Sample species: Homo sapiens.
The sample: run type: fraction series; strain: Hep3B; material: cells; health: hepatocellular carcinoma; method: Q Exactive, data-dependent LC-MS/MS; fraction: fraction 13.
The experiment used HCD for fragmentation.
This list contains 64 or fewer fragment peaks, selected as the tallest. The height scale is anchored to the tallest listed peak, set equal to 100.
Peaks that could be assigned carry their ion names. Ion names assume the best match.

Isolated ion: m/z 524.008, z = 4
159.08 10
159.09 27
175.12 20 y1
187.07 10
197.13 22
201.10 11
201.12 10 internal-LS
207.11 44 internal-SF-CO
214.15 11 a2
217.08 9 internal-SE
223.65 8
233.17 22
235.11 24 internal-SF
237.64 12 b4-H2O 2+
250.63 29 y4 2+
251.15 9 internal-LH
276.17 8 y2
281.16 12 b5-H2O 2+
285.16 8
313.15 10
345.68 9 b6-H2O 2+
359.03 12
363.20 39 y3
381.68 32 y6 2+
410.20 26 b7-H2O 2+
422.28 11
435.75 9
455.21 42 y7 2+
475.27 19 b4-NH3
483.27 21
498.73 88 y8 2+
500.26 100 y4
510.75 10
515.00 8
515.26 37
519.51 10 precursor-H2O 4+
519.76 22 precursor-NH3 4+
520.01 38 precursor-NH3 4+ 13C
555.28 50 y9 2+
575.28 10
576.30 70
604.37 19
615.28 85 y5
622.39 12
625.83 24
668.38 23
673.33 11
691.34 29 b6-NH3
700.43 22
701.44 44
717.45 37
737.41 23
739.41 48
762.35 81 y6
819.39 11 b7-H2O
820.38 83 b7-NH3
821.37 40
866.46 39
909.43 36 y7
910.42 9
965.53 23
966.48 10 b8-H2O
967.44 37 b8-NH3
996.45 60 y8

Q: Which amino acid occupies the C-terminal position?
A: R, that is, arginine.

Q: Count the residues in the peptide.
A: A total of 17 residues.

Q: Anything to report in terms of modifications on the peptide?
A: Negative.

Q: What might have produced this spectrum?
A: QILHSEEFLSFFDHSTR, probability 0.99